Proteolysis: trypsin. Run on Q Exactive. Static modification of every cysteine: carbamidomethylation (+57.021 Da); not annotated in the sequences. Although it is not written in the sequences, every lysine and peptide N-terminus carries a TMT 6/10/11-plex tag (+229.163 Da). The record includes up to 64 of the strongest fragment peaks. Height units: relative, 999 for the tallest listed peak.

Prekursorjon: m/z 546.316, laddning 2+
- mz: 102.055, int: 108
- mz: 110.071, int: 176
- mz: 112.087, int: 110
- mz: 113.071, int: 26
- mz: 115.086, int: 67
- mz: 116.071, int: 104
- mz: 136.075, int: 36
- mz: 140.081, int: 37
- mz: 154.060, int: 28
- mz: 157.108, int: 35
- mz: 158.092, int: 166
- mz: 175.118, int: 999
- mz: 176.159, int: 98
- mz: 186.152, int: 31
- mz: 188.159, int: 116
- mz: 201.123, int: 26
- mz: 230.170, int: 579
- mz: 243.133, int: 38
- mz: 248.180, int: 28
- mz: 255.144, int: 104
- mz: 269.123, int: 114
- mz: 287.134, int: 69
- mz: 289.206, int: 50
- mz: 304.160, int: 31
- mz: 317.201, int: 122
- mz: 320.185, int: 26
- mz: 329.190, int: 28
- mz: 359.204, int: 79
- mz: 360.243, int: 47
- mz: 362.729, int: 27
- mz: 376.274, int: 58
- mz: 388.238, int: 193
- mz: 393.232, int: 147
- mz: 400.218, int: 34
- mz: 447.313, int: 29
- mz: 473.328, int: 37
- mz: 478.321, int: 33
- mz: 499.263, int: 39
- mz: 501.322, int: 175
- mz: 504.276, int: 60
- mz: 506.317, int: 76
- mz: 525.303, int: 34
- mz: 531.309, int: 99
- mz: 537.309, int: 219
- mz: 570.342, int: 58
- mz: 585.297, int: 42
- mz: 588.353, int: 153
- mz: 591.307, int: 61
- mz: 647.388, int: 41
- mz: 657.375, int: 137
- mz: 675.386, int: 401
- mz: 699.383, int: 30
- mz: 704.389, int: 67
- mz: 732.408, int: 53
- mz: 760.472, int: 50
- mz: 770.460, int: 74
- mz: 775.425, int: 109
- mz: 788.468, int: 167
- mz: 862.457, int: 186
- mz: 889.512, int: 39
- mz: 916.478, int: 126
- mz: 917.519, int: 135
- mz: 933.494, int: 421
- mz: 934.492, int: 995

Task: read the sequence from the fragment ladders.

The precursor ion at m/z 546.316 carries charge 2+, so its neutral mass is 1090.617 Da.

y ladder, starting at 19.018 for water plus a proton, read from the C-terminus:
y1 175.118: +156.100 = R
y2 304.160: +129.042 = E
y4 504.276: +200.116 = a gap that fits L/I + S, or T + V (order open)
y5 591.307: +87.031 = S
y6 704.389: +113.082 = L/I
y7 775.425: +71.036 = A
Taking the last y ion from MH+ leaves 316.20 = S with the terminal +229.16

We read the b series from the N-terminus, starting from a proton (1.007):
b1 317.201: +316.194 = S with the terminal +229.16
b2 388.238: +71.037 = A
b3 501.322: +113.084 = L/I
b4 588.353: +87.031 = S
b5 675.386: +87.033 = S
b6 788.468: +113.082 = L/I
b7 917.519: +129.051 = E
MH+ - H2O - last b ion: 156.10 = R

The matching sequence is SAISSLER, which has a calculated mass of 1090.619 Da. Note that the steps do not separate L from I.

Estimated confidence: 0.99
Peak labels: 175.118 y1, 304.160 y2, 504.276 y4, 591.307 y5, 704.389 y6, 775.425 y7, 317.201 b1, 388.238 b2, 501.322 b3, 588.353 b4, 675.386 b5, 788.468 b6, 917.519 b7, 157.108 y1-18, 158.092 y1-17, 287.134 y2-17, 400.218 y3-17, 570.342 b4-18, 657.375 b5-18, 770.460 b6-18, 289.206 a1, 360.243 a2, 473.328 a3, 647.388 a5, 760.472 a6, 889.512 a7, 537.309 p-18^2, 201.123 int IS, 243.133 int LE, 102.055 imm(E), 112.087 imm(R-17), 230.170 cleaved tag